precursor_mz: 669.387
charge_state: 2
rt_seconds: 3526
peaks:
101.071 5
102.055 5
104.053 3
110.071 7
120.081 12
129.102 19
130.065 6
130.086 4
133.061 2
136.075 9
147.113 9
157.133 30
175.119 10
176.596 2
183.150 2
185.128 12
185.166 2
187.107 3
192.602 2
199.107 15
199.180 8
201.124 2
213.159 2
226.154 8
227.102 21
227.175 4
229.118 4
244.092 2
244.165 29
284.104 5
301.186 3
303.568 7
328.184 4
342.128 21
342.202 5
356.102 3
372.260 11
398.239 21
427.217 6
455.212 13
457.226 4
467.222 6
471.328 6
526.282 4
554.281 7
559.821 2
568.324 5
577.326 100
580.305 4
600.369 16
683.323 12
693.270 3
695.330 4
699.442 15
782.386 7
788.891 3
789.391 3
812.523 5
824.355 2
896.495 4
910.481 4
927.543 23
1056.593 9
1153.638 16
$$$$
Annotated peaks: 147.113 [y1 +K]; 244.165 [y2 +P]; 372.260 [y3 +K]; 471.328 [y4 +V]; 600.369 [y5 +E]; 699.442 [y6 +V]; 812.523 [y7 +L]; 927.543 [y8 +D]; 1056.593 [y9 +E]; 1153.638 [y10 +P]; 577.326 [y10²⁺]; 185.128 [b2 +AL]; 129.102 [y1-H2O]; 130.086 [y1-NH3]; 226.154 [y2-H2O]; 568.324 [y10-H2O²⁺]; 157.133 [a2]; 185.166 [internal LV-CO]; 199.107 [internal PE-CO]; 201.124 [internal DL-CO]; 213.159 [internal LV]; 227.102 [internal PE]; 229.118 [internal DL]; 328.184 [internal DLV]; 342.128 [internal PED]; 342.202 [internal LVE]; 455.212 [internal LPED]; 457.226 [internal EDLV]; 554.281 [internal PEDLV]; 683.323 [internal PEDLVE]; 102.055 [E immonium]
Rank 1: ALPEDLVEVKPK 99%
Modifications: none; Elemental formula: C61H104N14O19; Calculated mass: 1336.7602 Da; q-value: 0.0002; Protein's organism: Bos taurus; Order not shown by the fragments: A1-L2

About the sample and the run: Organism: Bos taurus. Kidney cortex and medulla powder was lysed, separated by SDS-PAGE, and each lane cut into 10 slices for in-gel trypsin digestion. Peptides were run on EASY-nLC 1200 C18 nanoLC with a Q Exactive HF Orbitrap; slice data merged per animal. Recorded for this sample: strain: German Holstein; material: kidney cortex and medulla; medium: total mixed ration, 15% crude protein. Digestion of the proteins employed trypsin. Analysis was carried out on Q Exactive HF.